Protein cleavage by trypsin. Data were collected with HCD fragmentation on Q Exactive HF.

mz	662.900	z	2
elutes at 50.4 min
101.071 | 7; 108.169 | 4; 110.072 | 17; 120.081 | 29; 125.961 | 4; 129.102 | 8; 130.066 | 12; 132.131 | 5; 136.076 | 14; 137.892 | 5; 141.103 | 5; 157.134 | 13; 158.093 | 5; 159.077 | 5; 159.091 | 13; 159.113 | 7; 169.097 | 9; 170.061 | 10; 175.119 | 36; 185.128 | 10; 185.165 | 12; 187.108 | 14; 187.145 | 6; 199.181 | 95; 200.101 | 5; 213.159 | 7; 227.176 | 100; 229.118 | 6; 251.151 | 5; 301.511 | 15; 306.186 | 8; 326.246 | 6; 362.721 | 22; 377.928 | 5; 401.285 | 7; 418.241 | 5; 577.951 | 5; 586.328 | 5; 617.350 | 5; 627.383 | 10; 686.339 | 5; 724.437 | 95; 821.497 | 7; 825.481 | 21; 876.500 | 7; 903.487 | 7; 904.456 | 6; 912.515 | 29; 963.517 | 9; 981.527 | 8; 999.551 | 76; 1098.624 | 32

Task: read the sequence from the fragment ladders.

In neutral form, the 2+ precursor at m/z 662.900 has a mass of 1323.785 Da.

From the C-terminus, the y series, with water plus one proton (19.018) as its origin:
y1 175.119: +156.101 = R
y3 401.285: +226.166 = a gap consistent with L/I + L/I
y5 627.383: +226.098 = a gap (could be E + P, in either order)
y6 724.437: +97.054 = P
y7 825.481: +101.044 = T
y8 912.515: +87.034 = S
y9 999.551: +87.036 = S
y10 1098.624: +99.073 = V
Between the last y ion and the whole peptide (MH+): 226.17 = a gap consistent with L/I + L/I

b series | from N-terminus | start H+ (1.007):
b2 227.176: +226.169 = a gap consistent with L/I + L/I
b3 326.246: +99.070 = V

Partial sequence: <gap 226.169>VSSTP<gap 226.098><gap 226.166>R.

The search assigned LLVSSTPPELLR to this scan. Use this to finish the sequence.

LL weighs 226.168, for the gap of 226.169.
PE weighs 226.095, for the gap of 226.098.
LL weighs 226.168, for the gap of 226.166.
Calculated mass 1323.776 Da; observed 1323.785 Da.

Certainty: 99%
Fragment matches:
175.119,y1
401.285,y3
627.383,y5
724.437,y6
362.721,y6^2
825.481,y7
912.515,y8
999.551,y9
1098.624,y10
227.176,b2
326.246,b3
158.093,y1-NH3
981.527,y9-H2O
199.181,a2
159.113,int(VS-CO)
169.097,int(VS-H2O)
185.165,int(LV-CO)
187.108,int(VS)
213.159,int(LV)